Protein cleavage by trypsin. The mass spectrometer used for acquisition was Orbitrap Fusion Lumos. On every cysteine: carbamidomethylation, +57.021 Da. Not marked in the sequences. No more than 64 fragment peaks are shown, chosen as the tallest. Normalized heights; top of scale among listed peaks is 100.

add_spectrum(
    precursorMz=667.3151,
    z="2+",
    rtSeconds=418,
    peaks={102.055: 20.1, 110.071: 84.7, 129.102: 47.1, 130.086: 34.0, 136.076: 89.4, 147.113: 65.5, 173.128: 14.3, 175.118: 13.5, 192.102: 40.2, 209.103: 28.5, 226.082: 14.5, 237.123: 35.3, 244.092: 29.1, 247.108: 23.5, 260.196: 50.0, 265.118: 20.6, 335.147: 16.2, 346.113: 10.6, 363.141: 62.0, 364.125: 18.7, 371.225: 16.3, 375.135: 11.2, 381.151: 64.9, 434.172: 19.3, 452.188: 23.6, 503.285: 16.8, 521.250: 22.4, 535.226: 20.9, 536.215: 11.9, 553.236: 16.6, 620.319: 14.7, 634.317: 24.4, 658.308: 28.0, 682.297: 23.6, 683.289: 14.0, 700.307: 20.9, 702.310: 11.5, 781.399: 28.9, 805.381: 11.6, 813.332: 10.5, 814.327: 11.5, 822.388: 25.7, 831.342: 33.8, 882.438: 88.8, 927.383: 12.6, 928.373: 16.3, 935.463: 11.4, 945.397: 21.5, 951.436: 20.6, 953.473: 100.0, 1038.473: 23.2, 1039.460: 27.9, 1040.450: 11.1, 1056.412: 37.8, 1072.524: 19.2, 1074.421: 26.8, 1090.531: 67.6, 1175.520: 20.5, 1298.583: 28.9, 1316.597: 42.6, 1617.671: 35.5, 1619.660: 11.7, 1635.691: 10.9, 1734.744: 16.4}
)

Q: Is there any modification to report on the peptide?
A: Negative.

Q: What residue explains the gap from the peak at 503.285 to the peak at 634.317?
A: Observed 131.032, residue mass 131.040, matched to methionine (M).

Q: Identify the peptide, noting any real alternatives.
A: ENHATFMNELK (99%)

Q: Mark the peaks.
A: a1 (102.055), Imm-H (110.071), y1-H2O (129.102), y1-NH3 (130.086), y1 (147.113), internal-HA (209.103), b2-H2O (226.082), b2 (244.092), y2 (260.196), b3-H2O (363.141), b3-NH3 (364.125), y3-H2O (371.225), internal-MNE (375.135), b3 (381.151), b4-H2O (434.172), b4 (452.188), y4 (503.285), b5-H2O (535.226), b5-NH3 (536.215), b5 (553.236), y5 (634.317), prec-H2O(2+) (658.308), b6-H2O (682.297), b6 (700.307), y6 (781.399), b7-H2O (813.332), b7-NH3 (814.327), b7 (831.342), y7 (882.438), b8-H2O (927.383), y8-H2O (935.463), b8 (945.397), y8 (953.473), b9-H2O (1056.412), y9-H2O (1072.524), b9 (1074.421), y9 (1090.531)